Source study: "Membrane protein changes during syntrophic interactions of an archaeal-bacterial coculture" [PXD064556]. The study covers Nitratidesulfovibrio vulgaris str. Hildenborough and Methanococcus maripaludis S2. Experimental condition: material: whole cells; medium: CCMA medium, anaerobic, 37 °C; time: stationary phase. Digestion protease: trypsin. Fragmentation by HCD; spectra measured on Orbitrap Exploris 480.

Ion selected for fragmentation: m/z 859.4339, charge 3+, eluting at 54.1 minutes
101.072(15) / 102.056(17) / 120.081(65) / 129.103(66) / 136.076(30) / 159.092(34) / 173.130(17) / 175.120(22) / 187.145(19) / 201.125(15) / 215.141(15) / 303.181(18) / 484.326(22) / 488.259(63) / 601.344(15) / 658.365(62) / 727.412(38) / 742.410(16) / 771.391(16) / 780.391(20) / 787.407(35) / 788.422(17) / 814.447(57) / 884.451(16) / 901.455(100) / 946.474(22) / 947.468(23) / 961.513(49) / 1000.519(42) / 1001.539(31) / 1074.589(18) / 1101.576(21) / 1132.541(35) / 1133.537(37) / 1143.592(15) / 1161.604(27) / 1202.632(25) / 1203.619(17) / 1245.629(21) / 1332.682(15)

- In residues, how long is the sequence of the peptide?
  Residues: 23.

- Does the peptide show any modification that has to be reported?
  No, none.

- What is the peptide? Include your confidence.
  MDLEKSIEWIETTVNEGIGQGAR
Posterior probability: 0.99
Alternatives: n/a

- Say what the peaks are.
  immonium Q 101.072, immonium E 102.056, immonium W 159.092, int(SI-CO) 173.130, y1+ 175.120, int(SI) 201.125, y3+ 303.181, y5+ 488.259, y6+ 601.344, y7+ 658.365, y8+ 787.407, y9+ 901.455, b8+ 946.474, y10+ 1000.519, y11+ 1101.576, b9+ 1132.541, b9+ isotope 1133.537, y12+ 1202.632, b10+ 1245.629

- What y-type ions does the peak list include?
  y1, y3, y5, y6, y7, y8, y9, y10, y11 and y12.

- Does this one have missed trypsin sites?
  Yes; the enzyme missed 1, after K5.

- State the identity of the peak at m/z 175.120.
  m/z 175.120 is assigned as y1+, that is, the last residue (R), charge 1+.

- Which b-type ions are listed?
  b8, b9 and b10.